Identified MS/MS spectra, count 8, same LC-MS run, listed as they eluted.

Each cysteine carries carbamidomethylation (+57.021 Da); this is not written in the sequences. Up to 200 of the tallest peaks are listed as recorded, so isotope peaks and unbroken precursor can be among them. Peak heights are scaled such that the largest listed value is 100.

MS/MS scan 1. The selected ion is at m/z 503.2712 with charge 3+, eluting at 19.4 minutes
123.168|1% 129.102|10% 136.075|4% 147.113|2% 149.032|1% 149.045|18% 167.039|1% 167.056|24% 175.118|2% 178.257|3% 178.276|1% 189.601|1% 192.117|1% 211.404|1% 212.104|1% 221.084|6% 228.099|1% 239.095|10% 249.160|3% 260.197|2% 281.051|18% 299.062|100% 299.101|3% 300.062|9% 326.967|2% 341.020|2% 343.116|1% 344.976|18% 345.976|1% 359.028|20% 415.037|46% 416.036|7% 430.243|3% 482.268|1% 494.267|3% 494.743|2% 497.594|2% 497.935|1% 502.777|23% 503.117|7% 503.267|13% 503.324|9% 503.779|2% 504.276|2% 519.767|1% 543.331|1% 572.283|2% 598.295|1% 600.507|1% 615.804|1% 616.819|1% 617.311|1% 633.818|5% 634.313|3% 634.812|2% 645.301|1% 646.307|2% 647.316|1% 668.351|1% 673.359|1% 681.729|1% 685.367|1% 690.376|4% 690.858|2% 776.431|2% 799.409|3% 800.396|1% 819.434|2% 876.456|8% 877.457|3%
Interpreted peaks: 175.118 -> y1 +R; 572.283 -> y4 +YAY; 685.367 -> y5 +I; 799.409 -> y6 +N; 598.295 -> y10^2; 633.818 -> y11^2 +A; 192.117 -> b4-17^2; 497.594 -> prec-17^3; 136.075 -> imm(Y)
Peptide candidates:
#1 KIASATHNIYAYR, probability 90%
Explained intensity: 5%
Order not fixed by the main ion series: K1-I2, S4-H7, Y10-Y12

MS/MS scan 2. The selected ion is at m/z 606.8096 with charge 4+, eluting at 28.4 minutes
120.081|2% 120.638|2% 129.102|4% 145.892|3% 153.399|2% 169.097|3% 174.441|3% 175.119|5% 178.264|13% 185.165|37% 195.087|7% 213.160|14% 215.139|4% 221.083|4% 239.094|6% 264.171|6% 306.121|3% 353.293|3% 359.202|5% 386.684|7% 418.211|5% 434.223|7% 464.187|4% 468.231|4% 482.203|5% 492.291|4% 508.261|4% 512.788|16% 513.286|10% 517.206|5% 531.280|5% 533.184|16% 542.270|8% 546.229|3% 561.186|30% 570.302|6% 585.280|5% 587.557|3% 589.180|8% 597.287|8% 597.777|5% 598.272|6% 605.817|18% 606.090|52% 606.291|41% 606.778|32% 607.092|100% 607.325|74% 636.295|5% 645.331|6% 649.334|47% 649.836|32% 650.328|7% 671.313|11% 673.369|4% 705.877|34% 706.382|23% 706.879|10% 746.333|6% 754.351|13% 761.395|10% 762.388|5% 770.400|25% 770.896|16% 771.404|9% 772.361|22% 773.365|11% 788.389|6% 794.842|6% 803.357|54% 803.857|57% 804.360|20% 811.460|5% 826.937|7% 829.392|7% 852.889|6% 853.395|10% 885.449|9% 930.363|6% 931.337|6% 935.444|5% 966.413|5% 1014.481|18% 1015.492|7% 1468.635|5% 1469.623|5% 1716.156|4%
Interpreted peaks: 175.119 -> y1 +R; 512.788 -> y9^2; 570.302 -> y10^2 +D; 649.334 -> y12^2 +SA; 705.877 -> y13^2 +L; 770.400 -> y14^2 +E; 826.937 -> y15^2 +L; 542.270 -> b5; 671.313 -> b6 +E; 772.361 -> b7 +T; 386.684 -> b7^2; 885.449 -> b8 +L; 1014.481 -> b9 +E; 761.395 -> y14-18^2; 754.351 -> b7-18; 434.223 -> b8-18^2; 513.286 -> y9^2 13C; 649.836 -> y12^2 13C; 706.382 -> y13^2 13C; 706.879 -> y13^2 13C2; 770.896 -> y14^2 13C; 771.404 -> y14^2 13C2; 773.365 -> b7 13C; 1015.492 -> b9 13C
Peptide candidates:
#1 RQEGAETLELSADGRPVTTHTR, probability 90%
Explained intensity: 31%
Order not fixed by the main ion series: R1-A5, S11-A12, G14-T21

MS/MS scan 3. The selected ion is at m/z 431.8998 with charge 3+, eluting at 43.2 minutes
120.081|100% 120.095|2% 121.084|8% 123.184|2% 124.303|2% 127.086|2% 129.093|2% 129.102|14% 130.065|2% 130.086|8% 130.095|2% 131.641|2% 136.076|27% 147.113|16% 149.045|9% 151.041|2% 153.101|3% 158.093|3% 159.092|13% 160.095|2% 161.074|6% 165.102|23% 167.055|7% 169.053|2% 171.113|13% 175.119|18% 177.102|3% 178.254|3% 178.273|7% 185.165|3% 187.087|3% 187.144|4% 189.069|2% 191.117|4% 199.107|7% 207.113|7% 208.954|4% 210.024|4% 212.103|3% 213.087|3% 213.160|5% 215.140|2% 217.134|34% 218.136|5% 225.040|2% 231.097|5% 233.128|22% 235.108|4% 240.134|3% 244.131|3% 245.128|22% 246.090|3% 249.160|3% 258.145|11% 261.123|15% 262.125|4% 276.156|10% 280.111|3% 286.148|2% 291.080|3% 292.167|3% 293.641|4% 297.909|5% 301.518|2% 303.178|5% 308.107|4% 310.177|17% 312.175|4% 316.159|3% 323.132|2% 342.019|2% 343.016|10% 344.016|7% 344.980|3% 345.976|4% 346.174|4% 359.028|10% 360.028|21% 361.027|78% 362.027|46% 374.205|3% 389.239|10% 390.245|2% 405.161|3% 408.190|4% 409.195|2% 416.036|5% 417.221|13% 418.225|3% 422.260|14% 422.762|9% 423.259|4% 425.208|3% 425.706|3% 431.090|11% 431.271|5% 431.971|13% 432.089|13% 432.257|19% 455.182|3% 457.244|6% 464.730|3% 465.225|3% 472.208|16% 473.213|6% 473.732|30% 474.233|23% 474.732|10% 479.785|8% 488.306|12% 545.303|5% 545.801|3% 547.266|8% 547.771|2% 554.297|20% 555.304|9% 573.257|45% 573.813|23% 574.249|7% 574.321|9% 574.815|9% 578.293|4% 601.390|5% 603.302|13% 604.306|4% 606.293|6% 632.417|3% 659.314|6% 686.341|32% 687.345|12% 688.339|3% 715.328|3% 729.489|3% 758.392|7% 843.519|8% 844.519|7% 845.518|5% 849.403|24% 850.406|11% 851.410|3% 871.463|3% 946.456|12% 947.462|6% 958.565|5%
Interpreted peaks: 147.113 -> y1 +K; 276.156 -> y2 +E; 389.239 -> y3 +I; 488.306 -> y4 +V; 601.390 -> y5 +I; 729.489 -> y6 +K; 958.565 -> y8 +ND; 479.785 -> y8^2; 545.303 -> y9^2 +M; 573.813 -> y10^2 +G; 129.102 -> y1-18; 130.086 -> y1-17; 258.145 -> y2-18; 187.087 -> b2-18; 177.102 -> a2; 120.081 -> imm(F); 121.084 -> imm(F) 13C; 390.245 -> y3 13C; 545.801 -> y9^2 13C
Peptide candidates:
#1 FGMNDKIVIEK, probability 99%
Explained intensity: 19%
Order not fixed by the main ion series: N4-D5

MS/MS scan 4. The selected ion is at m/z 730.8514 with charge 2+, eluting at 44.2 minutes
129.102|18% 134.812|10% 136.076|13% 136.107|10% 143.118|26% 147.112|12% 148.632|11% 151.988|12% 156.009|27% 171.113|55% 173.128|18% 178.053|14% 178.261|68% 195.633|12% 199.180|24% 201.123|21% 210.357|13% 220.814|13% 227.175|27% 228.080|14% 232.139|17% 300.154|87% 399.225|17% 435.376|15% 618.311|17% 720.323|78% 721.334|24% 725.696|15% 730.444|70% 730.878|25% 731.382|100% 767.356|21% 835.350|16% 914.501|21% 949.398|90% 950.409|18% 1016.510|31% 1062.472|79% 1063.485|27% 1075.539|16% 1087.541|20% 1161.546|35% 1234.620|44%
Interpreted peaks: 147.112 -> y1 +K; 720.323 -> y6; 835.350 -> y7 +D; 949.398 -> y8 +N; 1062.472 -> y9 +L; 1161.546 -> y10 +V; 171.113 -> b2 +VA; 300.154 -> b3 +E; 399.225 -> b4 +V; 129.102 -> y1-18; 143.118 -> a2; 950.409 -> y8 13C
Peptide candidates:
#1 VAEVLNDPESMEK, probability 99%
Explained intensity: 41%
Order not fixed by the main ion series: V1-A2, P8-E12

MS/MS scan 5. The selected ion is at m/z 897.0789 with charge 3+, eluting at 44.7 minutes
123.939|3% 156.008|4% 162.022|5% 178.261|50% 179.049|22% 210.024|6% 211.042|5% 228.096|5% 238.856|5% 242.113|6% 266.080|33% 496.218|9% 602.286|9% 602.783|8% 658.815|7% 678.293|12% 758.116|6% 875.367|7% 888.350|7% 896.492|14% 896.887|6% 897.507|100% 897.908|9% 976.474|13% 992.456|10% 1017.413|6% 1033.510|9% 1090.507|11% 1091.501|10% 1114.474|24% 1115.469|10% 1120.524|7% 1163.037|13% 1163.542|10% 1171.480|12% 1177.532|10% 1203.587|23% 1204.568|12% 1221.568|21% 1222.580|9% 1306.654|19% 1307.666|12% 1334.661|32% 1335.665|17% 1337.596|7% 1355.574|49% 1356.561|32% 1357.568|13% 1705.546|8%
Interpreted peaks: 179.049 -> y1 +C; 266.080 -> y2 +S; 1017.413 -> y9; 1114.474 -> y10 +P; 1171.480 -> y11 +G; 1355.574 -> y13 +PS; 678.293 -> y13^2; 976.474 -> b9; 1120.524 -> b11 +SG; 1221.568 -> b12 +T; 1334.661 -> b13 +L; 1163.037 -> b23^2; 1204.568 -> b12-17; 602.286 -> b12-18^2; 658.815 -> b13-18^2; 1203.587 -> b24-18^2; 1306.654 -> a13; 242.113 -> int(PSG); 602.783 -> b12-18^2 13C; 1115.469 -> y10 13C; 1163.542 -> b23^2 13C; 1222.580 -> b12 13C; 1307.666 -> a13 13C; 1335.665 -> b13 13C
Peptide candidates:
#1 SRTLSQSSESGTLPSGPPGHTMEVSC, probability 90%
Explained intensity: 52%
Order not fixed by the main ion series: S1-E9, S10-G11, P14-S15, P18-E23

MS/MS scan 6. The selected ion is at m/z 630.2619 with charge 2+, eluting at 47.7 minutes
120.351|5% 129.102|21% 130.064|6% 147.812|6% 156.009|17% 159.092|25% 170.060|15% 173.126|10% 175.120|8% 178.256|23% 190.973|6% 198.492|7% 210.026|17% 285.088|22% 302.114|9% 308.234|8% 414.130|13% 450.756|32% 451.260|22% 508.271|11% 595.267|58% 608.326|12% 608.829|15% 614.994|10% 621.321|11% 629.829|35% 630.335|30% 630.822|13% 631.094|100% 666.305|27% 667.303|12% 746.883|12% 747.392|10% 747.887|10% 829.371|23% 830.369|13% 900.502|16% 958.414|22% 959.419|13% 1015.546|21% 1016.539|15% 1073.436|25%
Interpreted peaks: 175.120 -> y1 +R; 595.267 -> y4 +PCY; 666.305 -> y5 +A; 829.371 -> y6 +Y; 958.414 -> y7 +E; 1073.436 -> y8 +D; 302.114 -> b2 +WD; 159.092 -> imm(W); 667.303 -> y5 13C; 830.369 -> y6 13C; 959.419 -> y7 13C
Peptide candidates:
#1 WDEYAPCYR, probability 99%
Explained intensity: 30%
Order not fixed by the main ion series: P6-Y8

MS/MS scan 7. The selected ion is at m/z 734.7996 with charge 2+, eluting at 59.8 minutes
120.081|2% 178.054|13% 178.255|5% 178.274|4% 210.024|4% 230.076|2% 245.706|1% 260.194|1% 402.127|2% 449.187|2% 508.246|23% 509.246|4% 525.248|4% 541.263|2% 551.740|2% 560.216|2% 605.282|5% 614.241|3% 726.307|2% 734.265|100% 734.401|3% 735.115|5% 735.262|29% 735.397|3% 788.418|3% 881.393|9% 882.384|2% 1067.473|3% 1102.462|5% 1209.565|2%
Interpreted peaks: 605.282 -> y5; 881.393 -> y7 +FE; 1067.473 -> y8 +W; 230.076 -> b2 +ND; 402.127 -> b4 +DG; 120.081 -> imm(F)
Peptide candidates:
#1 NDDGWFEGVCNR, probability 90%
Explained intensity: 9%
Order not fixed by the main ion series: N1-D2, D3-G4, F6-E7, G8-R12

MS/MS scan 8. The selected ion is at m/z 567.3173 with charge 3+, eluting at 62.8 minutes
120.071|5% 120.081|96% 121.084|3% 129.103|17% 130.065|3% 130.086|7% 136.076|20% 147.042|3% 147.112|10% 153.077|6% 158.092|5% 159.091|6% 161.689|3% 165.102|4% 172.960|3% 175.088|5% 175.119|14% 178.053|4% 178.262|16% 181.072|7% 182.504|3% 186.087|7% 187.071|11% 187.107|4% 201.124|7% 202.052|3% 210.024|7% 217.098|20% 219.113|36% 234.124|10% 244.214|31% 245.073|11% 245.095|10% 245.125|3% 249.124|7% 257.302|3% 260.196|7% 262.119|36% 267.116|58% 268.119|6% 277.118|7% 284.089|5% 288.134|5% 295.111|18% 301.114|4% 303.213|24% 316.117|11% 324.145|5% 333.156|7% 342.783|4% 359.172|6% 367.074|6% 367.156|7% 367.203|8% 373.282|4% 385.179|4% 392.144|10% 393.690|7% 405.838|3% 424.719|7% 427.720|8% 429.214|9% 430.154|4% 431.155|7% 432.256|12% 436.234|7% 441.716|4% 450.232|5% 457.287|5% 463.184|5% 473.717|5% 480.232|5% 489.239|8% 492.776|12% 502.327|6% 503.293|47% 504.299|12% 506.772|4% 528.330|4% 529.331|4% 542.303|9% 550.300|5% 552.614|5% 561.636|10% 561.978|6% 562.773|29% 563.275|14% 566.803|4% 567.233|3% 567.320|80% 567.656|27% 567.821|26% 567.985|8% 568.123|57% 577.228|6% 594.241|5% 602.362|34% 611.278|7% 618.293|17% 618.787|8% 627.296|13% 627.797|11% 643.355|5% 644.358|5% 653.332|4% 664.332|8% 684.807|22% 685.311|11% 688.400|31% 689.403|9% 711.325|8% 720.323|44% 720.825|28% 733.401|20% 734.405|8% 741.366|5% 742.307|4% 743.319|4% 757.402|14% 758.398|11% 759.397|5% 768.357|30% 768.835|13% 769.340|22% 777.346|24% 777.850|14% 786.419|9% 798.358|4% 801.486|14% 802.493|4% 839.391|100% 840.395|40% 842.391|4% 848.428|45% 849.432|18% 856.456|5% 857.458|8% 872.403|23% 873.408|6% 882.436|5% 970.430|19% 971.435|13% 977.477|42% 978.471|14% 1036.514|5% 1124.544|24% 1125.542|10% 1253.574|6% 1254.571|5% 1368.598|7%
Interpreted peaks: 147.112 -> y1 +K; 260.196 -> y2 +L; 373.282 -> y3 +I; 502.327 -> y4 +E; 688.400 -> y5 +W; 801.486 -> y6 +I; 786.419 -> y13^2; 542.303 -> b5; 393.690 -> b7^2 +ED; 450.232 -> b8^2 +L; 506.772 -> b9^2 +I; 664.332 -> b11^2 +WE; 129.103 -> y1-18; 130.086 -> y1-17; 653.332 -> b6-18; 768.357 -> b7-18; 769.340 -> b7-17; 385.179 -> b7-17^2; 882.436 -> b8-17; 441.716 -> b8-17^2; 561.636 -> prec-17^3; 159.091 -> imm(W); 689.403 -> y5 13C; 802.493 -> y6 13C
Peptide candidates:
#1 KNNGKEDLIWEILK, probability 90%
Explained intensity: 12%
Order not fixed by the main ion series: N2-K5, E6-D7
Likely co-fragmented peptide: FNADEFEDMVAEKR (3+), giving 175.119 -> y1; 262.119 -> b2; 303.213 -> y2; 333.156 -> b3; 432.256 -> y3; 503.293 -> y4; 577.228 -> b5; 602.362 -> y5; 733.401 -> y6; 848.428 -> y7; 1124.544 -> y9; 1253.574 -> y10; 1368.598 -> y11

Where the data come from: Organism(s): Mus musculus. Sample conditions: material: brain; time: adult; extract: 80S ribosome (monosome) proteins. Proteolysis was carried out with trypsin. Instrument used: Orbitrap Fusion Lumos. Fragmentation used: HCD.